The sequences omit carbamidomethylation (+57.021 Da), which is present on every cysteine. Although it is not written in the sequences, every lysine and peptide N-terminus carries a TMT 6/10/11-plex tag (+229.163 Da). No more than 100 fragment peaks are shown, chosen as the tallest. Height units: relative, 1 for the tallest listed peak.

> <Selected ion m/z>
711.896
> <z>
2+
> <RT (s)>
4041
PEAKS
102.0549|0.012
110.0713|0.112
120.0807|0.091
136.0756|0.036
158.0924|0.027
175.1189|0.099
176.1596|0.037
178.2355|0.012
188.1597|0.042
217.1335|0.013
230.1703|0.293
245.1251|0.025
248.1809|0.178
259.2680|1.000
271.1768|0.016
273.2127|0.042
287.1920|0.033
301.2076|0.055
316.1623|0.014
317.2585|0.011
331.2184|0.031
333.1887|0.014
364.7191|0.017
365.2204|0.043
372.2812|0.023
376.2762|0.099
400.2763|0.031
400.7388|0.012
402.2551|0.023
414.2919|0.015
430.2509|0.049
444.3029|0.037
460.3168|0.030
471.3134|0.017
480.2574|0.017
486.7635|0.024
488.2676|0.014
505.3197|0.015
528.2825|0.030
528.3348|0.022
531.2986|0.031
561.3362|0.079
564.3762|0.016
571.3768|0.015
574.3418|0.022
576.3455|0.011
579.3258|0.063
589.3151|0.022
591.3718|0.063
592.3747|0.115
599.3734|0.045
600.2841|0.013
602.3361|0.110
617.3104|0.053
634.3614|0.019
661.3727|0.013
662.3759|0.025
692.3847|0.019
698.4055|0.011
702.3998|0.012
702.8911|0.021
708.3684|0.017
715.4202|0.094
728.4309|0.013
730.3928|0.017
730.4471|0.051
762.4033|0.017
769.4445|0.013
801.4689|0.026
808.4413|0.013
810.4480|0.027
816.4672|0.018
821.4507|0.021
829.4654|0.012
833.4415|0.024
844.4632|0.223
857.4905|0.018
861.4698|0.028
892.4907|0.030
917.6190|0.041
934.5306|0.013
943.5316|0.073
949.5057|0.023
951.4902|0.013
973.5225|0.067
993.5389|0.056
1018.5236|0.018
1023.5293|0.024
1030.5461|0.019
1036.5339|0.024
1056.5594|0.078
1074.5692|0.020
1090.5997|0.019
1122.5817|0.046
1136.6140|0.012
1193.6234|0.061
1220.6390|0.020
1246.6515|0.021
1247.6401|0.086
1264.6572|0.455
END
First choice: AETALEVFASR
Reliability: 0.99
Mods: only the fixed ones | Formula: C60[13C]4H104N15[15N]O20 | Calculated monoisotopic mass: 1421.7717 Da | Intensity explained: 30% | Bonds covered: 9 of 10 | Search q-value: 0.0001 | Protein: Acetate kinase (ackA, P37877) | Position in protein: 296-306
Assigned peaks:
  175.1189 y1
  333.1887 y3
  480.2574 y4
  579.3258 y5
  708.3684 y6
  821.4507 y7
  892.4907 y8
  993.5389 y9
  1122.5817 y10
  301.2076 b1
  430.2509 b2
  531.2986 b3
  602.3361 b4
  715.4202 b5
  844.4632 b6
  943.5316 b7
  1090.5997 b8
  158.0924 y1-NH3
  245.1251 y2-NH3
  316.1623 y3-NH3
  488.2676 y9-H2O²⁺
  273.2127 a1
  402.2551 a2
  574.3418 a4
  816.4672 a6
  702.8911 prec-H2O²⁺
  102.0549 immonium E
  120.0807 immonium F
  230.1703 tag ion

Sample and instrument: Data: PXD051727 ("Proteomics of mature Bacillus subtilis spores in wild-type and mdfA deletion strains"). Source organism: Bacillus subtilis PY79. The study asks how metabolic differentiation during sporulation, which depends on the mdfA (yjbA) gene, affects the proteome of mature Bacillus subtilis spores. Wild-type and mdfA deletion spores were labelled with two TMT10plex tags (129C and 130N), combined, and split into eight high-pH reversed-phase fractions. Sample details: strain: PY79; material: mature spores; extract: high pH reversed-phase peptide fraction; fraction: 5. Proteins were digested with trypsin. The instrument used was Orbitrap Fusion.